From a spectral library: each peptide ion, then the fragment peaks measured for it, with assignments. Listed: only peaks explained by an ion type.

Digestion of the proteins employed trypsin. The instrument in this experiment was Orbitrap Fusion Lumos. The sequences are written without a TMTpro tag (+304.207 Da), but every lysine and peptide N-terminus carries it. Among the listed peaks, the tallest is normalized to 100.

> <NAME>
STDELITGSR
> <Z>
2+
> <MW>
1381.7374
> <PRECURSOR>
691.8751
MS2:
[775.429,100] = y7
[850.446,78] = b5
[737.362,55] = b4
[646.386,38] = y6
[608.320,32] = b3
[682.868,26] = parent-H2O 2+
[963.532,22] = b6
[420.219,17] = y4
[403.192,16] = y4-NH3
[305.214,16] = tag ion
[991.502,13] = y9
[302.146,11] = y3-NH3
[319.170,10] = y3
[533.302,9] = y5
[392.244,9] = b1
[890.448,8] = y8
[245.122,8] = y2-NH3
[493.290,7] = b2
[757.409,6] = y7-H2O
[1064.566,6] = b7
[709.367,6] = a4
[873.418,5] = y8-NH3
[346.123,5] = TDE internal
[832.433,4] = b5-H2O
[935.535,3] = a6
Chance of being right: 99%

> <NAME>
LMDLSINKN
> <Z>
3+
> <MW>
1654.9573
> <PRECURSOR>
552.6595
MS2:
[664.365,100] = b3
[846.469,49] = b5-H2O
[864.479,37] = b5
[777.448,29] = b4
[679.405,29] = y3
[418.298,28] = b1
[547.351,26] = y2-H2O
[305.214,26] = tag ion
[549.338,22] = b2
[565.362,21] = y2
[662.378,17] = y3-NH3
[173.128,7] = LS-CO internal
[548.333,7] = y2-NH3
[201.123,5] = LS internal
[390.302,5] = a1
[836.485,4] = a5
[749.453,4] = a4
[792.490,3] = y4
[775.457,3] = y4-NH3
[660.436,3] = INK internal
[247.074,3] = MD internal
[959.557,2] = b6-H2O
[228.134,2] = IN internal
[977.565,2] = b6
[862.493,2] = y5-NH3
[879.521,1] = y5
[747.468,1] = SINK internal
Chance of being right: 99%

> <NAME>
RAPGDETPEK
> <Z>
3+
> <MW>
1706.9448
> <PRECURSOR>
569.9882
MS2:
[401.230,100] = b5 2+
[677.414,59] = y3
[516.277,36] = b7 2+
[801.452,31] = b5
[451.320,28] = y1
[339.211,26] = y3 2+
[465.751,24] = b6 2+
[515.325,21] = b2-NH3
[580.362,17] = y2
[907.505,17] = y5
[1031.540,14] = b7
[1003.547,14] = a7
[930.498,14] = b6
[778.460,14] = y4
[784.426,14] = b5-NH3
[629.322,9] = b9 2+
[913.467,9] = b6-NH3
[270.108,8] = PGD internal
[1257.642,7] = b9
[461.314,7] = b1
[1229.647,7] = a9
[305.214,7] = tag ion
[1014.523,6] = b7-NH3
[615.326,5] = y9-H2O 2+
[1013.531,5] = b7-H2O
[231.161,5] = b1 2+
[889.498,5] = y5-H2O
[399.150,5] = PGDE internal
[1176.608,4] = y8
[902.497,3] = a6
[1247.645,2] = y9
Chance of being right: 99%

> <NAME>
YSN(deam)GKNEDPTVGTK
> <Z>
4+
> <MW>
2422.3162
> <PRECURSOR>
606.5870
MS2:
[759.390,100] = b8 2+
[609.389,87] = y3
[580.334,39] = b5 2+
[451.320,30] = y1
[591.379,26] = y3-H2O
[849.435,25] = b10-H2O 2+
[701.876,24] = b7 2+
[552.368,20] = y2
[670.337,19] = b3
[637.355,18] = b6 2+
[708.457,15] = y4
[468.283,15] = b1
[555.310,11] = b2
[750.880,11] = b8-NH3 2+
[296.193,11] = y3-H2O 2+
[690.447,10] = y4-H2O
[571.329,10] = b5-H2O 2+
[305.214,9] = tag ion
[858.438,8] = b10 2+
[750.384,8] = b8-H2O 2+
[345.727,6] = y4-H2O 2+
[296.124,6] = DPT-H2O internal
[453.783,4] = y6 2+
[809.508,4] = y5
[444.777,4] = y6-H2O 2+
[440.283,3] = a1
[244.092,3] = NE internal
[888.549,3] = y6-H2O
[359.119,3] = NED internal
[906.558,3] = y6
[276.686,3] = y2 2+
[314.135,3] = DPT internal
[267.683,2] = y2-H2O 2+
[341.110,1] = NED-H2O internal
Chance of being right: 99%